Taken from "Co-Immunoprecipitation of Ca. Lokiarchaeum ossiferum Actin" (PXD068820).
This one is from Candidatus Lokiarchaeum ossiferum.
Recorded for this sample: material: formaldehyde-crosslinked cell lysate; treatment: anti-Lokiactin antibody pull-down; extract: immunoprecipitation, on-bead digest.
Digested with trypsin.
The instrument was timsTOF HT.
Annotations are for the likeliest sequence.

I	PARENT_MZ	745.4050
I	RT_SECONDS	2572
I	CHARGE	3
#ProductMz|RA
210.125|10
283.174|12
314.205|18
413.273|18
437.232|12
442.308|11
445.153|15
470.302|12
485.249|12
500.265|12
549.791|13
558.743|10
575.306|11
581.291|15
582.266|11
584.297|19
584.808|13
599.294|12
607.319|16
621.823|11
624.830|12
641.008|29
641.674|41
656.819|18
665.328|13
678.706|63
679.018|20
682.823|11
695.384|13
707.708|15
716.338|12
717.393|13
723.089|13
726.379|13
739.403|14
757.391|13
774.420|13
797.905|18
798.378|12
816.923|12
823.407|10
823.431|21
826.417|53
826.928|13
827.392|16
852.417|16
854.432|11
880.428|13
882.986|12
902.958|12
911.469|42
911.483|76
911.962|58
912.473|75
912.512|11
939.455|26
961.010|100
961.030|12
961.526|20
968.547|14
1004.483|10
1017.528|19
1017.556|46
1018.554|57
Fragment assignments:
314.21,b3
413.27,b4
470.30,b5
581.29,y5
584.30,y10++
624.83,y11-H2O++
641.01,y18+++
682.82,y12-NH3++
739.40,precursor-H2O+++
797.91,y14++
823.43,y7
826.42,y15++
882.99,b17-H2O++
902.96,y17-NH3++
911.47,y17++
961.01,y18++
968.55,b10
1017.56,y19++
Sequences that fit:
1. SLIVGLGGRDVTKDEIEYAAK [99%]
Modified residues: none
Mass error: -1.0 ppm
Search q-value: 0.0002